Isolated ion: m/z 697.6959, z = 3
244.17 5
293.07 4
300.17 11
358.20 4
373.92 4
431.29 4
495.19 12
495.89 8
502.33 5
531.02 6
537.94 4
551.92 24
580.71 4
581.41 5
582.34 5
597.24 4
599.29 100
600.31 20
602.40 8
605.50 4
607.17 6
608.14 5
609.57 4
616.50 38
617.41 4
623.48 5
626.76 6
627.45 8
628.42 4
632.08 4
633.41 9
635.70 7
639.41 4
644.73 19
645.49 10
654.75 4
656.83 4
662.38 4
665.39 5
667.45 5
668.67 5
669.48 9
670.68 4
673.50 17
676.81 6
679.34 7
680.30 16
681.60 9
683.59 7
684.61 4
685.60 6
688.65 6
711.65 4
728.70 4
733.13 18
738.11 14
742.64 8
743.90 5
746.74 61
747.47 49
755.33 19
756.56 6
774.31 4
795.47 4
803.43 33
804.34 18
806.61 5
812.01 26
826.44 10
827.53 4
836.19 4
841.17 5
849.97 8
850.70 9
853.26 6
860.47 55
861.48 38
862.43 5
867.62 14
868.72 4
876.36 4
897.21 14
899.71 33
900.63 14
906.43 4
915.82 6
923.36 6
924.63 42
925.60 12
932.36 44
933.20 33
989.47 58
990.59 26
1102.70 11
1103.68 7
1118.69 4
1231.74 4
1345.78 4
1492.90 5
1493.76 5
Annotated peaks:
- y2, 244.17
- y3, 358.20
- y5, 502.33
- y8, 803.43
- y9, 860.47
- y10, 989.47
- y12(2+), 633.41
- b7, 755.33
- b8, 826.44
- b10, 1102.70
- b11, 1231.74
- b11(2+), 616.50
- b12(2+), 644.73
- b13, 1345.78
- b13(2+), 673.50
- b15(2+), 795.47
- b17(2+), 867.62
- b18(2+), 924.63
- b6-NH3, 639.41
- b5(2+) or y6(2+), 300.17
- y10(2+) or b9(2+), 495.19
- y11(2+) or b10(2+), 551.92
- y6 or b5, 599.29
- b14-H2O(2+) or y15-H2O(2+), 738.11
- y15(2+) or b14(2+), 746.74
- y8 iso1, 804.34
- b8 iso1, 827.53
- y9 iso1, 861.48
- y10 iso1, 990.59
- b10 iso1, 1103.68
Candidate peptides:
1) KLDELGVAYIEGGFPGSNPK, 0.99
Modified residues: none | Share of listed intensity explained: 53% | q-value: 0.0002 | Measured neutral mass: 2090.066 Da

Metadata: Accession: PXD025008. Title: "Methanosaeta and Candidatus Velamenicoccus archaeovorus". Experimental condition: run type: fraction series; organism: Methanosaeta and Candidatus Velamenicoccus archaeovorus (enrichment culture); material: cells; medium: methanogenic medium with limonene as carbon source; extract: 10 000 S pellet (10kS cells); fraction: gel slice 01. For digestion, trypsin was used. Spectra from LTQ Orbitrap Velos, fragmentation method CID. Expect fragment mass errors of up to 0.5 m/z.